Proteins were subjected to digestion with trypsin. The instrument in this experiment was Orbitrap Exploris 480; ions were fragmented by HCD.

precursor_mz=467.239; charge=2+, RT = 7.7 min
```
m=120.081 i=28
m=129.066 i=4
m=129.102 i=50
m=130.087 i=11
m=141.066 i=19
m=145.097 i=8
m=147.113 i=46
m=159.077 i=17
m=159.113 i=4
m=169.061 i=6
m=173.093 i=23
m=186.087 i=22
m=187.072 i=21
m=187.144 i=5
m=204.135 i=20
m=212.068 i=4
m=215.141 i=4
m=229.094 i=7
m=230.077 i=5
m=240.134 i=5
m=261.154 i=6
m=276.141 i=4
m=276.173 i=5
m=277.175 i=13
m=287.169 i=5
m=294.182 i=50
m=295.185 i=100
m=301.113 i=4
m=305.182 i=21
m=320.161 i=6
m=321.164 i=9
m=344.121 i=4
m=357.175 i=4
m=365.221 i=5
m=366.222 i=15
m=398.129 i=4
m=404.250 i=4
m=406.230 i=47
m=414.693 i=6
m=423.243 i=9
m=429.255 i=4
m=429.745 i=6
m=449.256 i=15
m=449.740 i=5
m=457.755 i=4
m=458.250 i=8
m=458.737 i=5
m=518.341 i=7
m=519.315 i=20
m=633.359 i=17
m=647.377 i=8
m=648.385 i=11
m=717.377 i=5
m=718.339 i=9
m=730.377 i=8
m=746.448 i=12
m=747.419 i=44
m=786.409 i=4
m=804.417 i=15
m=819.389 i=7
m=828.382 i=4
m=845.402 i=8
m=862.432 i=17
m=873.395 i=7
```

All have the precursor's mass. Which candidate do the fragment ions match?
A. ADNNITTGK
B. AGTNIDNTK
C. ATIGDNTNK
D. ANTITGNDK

A fits best. The matched b and y ions number 9 for A, 3 for B, 4 for C and 3 for D.

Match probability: 0.99
Annotation:
- y1-H2O, 129.102
- y1-NH3, 130.087
- y1, 147.113
- a2, 159.077
- b2-H2O, 169.061
- b2, 187.072
- y2, 204.135
- y3-H2O, 287.169
- b3, 301.113
- y3, 305.182
- int. DNN, 344.121
- b4-NH3, 398.129
- y4, 406.230
- y5, 519.315
- y6, 633.359
- y7-NH3, 730.377
- y8-NH3, 845.402
- y8, 862.432